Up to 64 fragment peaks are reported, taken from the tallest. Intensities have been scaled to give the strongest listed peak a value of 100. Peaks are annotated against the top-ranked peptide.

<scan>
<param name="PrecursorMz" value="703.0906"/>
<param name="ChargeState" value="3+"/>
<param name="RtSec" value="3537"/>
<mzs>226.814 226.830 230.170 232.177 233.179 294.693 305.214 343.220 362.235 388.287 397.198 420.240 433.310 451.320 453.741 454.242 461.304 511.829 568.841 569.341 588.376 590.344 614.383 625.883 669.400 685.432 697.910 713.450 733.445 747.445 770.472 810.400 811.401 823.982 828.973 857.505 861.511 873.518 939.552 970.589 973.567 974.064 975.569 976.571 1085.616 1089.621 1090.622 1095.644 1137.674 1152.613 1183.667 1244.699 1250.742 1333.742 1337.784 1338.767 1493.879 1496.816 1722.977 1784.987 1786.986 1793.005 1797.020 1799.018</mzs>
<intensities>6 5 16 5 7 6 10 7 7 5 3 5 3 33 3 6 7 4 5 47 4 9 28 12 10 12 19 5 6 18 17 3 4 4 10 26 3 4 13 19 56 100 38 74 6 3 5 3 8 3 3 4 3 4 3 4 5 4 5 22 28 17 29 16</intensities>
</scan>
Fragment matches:
y1 +K(tmtpro) 451.320
y2 +Y 614.383
y3 +V 713.450
y4 +G 770.472
y5 +S 857.505
y6 +I 970.589
y7 +D 1085.616
y9²⁺ +EK(tmtpro) 823.982
y10²⁺ +V 873.518
b1 +(tmtpro)-G 362.235
b2 +V 461.304
b3 +E 590.344
b4²⁺ +K(tmtpro) 511.829
b5 +D 1137.674
b5²⁺ 569.341
b6²⁺ +I 625.883
b7 +S 1337.784
b7²⁺ 669.400
b8²⁺ +G 697.910
b9 +V 1493.879
b9²⁺ 747.445
b10²⁺ +Y 828.973
a2 433.310
tag ion 305.214
Call: (tmtpro)-GVEK(tmtpro)DISGVYK(tmtpro) [0.99]
PTMs: a TMTpro tag on the N-terminus, a TMTpro tag on K4 and a TMTpro tag on K11
Chemical formula: C77[13C]21H162N16[15N]6O27
Intensity explained: 36%
Backbone bonds with an ion: 10 of 10
Order taken from the database: none

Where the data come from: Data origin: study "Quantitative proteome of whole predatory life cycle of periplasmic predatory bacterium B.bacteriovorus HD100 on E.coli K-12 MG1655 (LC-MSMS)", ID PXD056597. Organism of origin: Bdellovibrio bacteriovorus HD100. Recorded for this sample: strain: HD100 and K-12 MG1655; material: cell pellet; genotype: wild type; medium: Ca/HEPES buffer. Peptides were produced with trypsin as the protease. Mass spectrometer: Orbitrap Fusion Lumos.